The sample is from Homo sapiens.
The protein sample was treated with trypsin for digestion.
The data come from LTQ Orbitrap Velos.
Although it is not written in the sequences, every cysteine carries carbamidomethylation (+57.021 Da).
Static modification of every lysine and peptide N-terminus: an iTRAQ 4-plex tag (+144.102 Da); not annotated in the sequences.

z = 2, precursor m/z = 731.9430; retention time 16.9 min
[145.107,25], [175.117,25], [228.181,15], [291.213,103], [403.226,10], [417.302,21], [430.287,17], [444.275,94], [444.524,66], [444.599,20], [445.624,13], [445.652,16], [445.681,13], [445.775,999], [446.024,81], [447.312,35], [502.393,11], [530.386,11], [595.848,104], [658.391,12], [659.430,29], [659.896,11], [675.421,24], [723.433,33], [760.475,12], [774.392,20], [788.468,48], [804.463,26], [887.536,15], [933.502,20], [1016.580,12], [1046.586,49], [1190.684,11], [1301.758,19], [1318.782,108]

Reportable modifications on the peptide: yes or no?
No reportable modification.

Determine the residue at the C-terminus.
K, lysine.

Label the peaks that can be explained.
{"291.213": "y1 +K", "447.312": "y2 +R", "675.421": "y4 +VE", "804.463": "y5 +E", "933.502": "y6 +E", "1046.586": "y7 +L", "417.302": "b1 +K", "530.386": "b2 +L", "659.430": "b3 +E", "788.468": "b4 +E", "887.536": "b5 +V", "444.275": "b5^2", "1016.580": "b6 +E", "430.287": "y2-NH3", "658.391": "y4-NH3", "502.393": "a2", "760.475": "a4", "723.433": "precursor-NH3^2", "145.107": "tag ion"}

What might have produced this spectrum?
KLEEVERK (prob. 90%)

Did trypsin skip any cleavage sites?
Cleavage was missed after K1 and R7, for a total of 2.

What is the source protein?
Eukaryotic translation initiation factor 3 subunit A (EIF3A, Q14152), residues 850 to 857.

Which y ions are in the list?
y1, y2, y4, y5, y6 and y7.

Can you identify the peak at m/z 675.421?
m/z 675.421 = y4; the last 4 residues (VERK), charge 1+.